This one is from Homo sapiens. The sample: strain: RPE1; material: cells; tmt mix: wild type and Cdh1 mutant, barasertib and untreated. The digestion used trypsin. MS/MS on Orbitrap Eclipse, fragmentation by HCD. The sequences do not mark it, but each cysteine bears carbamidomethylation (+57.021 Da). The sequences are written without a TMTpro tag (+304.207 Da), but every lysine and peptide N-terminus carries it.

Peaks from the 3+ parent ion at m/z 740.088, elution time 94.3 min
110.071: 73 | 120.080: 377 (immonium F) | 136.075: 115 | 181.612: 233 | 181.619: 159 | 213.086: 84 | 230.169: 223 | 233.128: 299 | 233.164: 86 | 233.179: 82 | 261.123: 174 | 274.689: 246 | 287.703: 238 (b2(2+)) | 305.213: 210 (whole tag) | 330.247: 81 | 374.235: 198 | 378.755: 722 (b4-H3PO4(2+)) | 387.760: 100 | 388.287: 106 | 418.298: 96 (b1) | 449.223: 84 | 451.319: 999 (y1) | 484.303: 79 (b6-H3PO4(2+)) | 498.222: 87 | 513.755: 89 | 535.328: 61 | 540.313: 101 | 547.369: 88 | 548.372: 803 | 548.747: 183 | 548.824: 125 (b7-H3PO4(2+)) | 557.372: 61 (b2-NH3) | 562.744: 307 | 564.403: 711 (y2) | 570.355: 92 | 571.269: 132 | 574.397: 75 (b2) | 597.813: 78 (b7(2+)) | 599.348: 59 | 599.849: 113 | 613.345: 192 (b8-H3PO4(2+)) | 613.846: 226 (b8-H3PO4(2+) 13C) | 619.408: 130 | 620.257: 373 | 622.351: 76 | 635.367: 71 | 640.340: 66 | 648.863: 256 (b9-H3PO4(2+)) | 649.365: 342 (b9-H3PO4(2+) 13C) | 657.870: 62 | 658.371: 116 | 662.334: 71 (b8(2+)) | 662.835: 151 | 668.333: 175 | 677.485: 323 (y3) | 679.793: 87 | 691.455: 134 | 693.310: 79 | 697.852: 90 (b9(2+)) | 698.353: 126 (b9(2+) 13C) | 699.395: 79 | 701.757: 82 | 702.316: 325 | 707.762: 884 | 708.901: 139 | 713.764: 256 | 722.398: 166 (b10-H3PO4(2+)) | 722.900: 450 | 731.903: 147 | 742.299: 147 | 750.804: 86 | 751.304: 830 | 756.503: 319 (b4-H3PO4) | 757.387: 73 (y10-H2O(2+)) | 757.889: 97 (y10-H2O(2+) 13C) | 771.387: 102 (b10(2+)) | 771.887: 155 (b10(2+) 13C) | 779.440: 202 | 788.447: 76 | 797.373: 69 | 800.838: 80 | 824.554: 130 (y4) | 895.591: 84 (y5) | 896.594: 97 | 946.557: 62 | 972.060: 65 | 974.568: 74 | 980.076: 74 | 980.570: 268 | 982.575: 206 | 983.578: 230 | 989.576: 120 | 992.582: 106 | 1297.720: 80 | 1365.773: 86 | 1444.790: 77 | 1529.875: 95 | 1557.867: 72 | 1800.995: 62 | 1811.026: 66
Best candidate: LRLS[Phospho]PNEEAFILK 99%
Elemental formula: C86[13C]14H167N20[15N]4O29P | Calculated mass: 2217.2420 Da | Bonds covered: 8 of 12 | From protein: Centrosomal protein of 295 kDa (CEP295, Q9C0D2) | Precursor neutral mass: 2217.242 Da | Residues whose order the peaks leave open: L3-E7